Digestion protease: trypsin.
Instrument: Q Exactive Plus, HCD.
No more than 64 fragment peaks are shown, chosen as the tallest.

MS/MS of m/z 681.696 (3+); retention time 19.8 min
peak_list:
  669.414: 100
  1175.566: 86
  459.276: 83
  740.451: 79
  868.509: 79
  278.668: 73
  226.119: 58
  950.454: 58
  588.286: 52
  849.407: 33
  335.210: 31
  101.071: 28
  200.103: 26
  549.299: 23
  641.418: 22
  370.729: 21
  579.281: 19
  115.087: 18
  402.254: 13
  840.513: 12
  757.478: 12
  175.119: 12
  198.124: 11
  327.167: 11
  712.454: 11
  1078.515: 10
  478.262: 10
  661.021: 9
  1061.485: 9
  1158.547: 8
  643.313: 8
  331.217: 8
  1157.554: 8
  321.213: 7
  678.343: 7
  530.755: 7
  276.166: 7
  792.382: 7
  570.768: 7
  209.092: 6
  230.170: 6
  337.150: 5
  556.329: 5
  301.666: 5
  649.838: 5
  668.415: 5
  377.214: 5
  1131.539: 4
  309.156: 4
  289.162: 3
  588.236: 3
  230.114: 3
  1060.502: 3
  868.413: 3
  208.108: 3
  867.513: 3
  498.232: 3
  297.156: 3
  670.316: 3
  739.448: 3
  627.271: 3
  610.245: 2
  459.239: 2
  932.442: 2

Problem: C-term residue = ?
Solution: Arginine (R).

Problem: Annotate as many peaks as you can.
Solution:
b(5): 669.414
y(11): 1175.566
b(3): 459.276
b(6): 740.451
b(7): 868.509
internal QP: 226.119
y(9): 950.454
y(11)++: 588.286
y(8): 849.407
imm Q: 101.071
internal AQ: 200.103
y(5): 549.299
a(5): 641.418
y(11)-H2O++: 579.281
b(2): 402.254
a(7): 840.513
y(1): 175.119
internal QP-CO: 198.124
internal PQT: 327.167
a(6): 712.454
y(10): 1078.515
y(4): 478.262
y(10)-NH3: 1061.485
y(11)-NH3: 1158.547
y(12)-H2O++: 643.313
b(1): 331.217
y(11)-H2O: 1157.554
y(6): 678.343
y(10)-H2O++: 530.755
y(2): 276.166
y(7): 792.382
intact tag: 230.170
b(4): 556.329
y(3): 377.214
internal PQT-H2O: 309.156
internal QT: 230.114
y(10)-H2O: 1060.502
internal PQTGN: 498.232
internal AQP: 297.156
internal PQTGNE: 627.271
y(9)-H2O: 932.442

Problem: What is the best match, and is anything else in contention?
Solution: [+229.1629]-TAGPLAQPQTGNEATTTR, firm

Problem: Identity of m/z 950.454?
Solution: At m/z 950.454 the ion is y(9), which denotes the last 9 residues (TGNEATTTR), charge 1+.